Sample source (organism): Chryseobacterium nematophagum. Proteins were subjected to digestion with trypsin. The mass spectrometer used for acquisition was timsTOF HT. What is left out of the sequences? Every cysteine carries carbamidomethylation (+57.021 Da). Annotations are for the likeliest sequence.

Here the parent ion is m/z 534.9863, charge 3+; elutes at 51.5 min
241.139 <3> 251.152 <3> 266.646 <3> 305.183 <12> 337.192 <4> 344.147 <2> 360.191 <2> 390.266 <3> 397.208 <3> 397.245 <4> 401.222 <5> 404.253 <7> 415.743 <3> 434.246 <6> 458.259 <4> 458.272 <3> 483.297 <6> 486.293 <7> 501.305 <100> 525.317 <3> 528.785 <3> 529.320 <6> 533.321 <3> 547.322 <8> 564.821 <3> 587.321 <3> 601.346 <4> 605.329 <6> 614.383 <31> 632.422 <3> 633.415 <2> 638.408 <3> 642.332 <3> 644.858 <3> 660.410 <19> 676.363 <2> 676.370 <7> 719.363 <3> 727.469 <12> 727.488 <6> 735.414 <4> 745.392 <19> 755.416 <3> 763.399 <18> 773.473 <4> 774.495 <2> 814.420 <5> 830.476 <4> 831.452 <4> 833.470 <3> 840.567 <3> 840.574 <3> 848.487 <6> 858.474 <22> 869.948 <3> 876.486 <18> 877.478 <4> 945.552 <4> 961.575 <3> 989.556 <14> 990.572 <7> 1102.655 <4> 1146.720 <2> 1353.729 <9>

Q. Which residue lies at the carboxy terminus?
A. K (lysine).

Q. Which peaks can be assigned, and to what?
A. y3 305.183 | y4 404.253 | y5 501.305 | y5^2+ 251.152 | y6 614.383 | y7 727.469 | y8 840.567 | b4 458.259 | b5 605.329 | b7 763.399 | b8 876.486 | b9 989.556 | b10 1102.655 | y5-H2O 483.297 | b5-H2O 587.321 | b7-H2O 745.392 | b8-H2O 858.474 | a8 848.487 | a9 961.575 | precursor-NH3^3+ 529.320 | internal-IPVS 397.245

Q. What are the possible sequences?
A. SELKFGTLLIPVSAK
Conf.: 0.99
Close rivals: -

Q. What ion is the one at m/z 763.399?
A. The ion observed at m/z 763.399 is b7. It represents the first 7 residues (SELKFGT), charge 1+.

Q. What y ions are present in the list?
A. y3, y4, y5, y6, y7 and y8.

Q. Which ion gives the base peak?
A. The m/z 501.305 peak is y5, meaning the last 5 residues (PVSAK), charge 1+.